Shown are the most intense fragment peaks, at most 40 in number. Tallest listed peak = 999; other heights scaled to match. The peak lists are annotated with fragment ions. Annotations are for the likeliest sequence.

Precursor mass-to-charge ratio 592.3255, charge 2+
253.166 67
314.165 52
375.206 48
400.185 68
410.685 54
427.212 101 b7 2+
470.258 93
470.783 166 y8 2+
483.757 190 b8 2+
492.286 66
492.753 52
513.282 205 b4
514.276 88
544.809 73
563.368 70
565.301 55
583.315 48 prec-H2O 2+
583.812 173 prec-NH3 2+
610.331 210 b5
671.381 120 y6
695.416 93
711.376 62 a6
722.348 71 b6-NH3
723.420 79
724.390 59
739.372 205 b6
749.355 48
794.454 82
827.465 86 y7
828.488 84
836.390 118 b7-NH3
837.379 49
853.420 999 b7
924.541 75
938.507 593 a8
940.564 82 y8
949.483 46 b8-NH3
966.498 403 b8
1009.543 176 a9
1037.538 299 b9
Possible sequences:
1. NELRPENLAK, probability 0.99
Modifications: none
Elemental formula: C50H86N16O17
Precursor mass error: +0.6 ppm

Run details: Organism of origin: Adineta vaga. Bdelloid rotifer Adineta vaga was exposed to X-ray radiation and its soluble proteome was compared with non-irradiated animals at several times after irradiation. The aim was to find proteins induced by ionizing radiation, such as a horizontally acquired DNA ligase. Recorded for this sample: material: whole animal soluble protein extract. The peptides result from digestion with trypsin. The instrument was timsTOF Pro.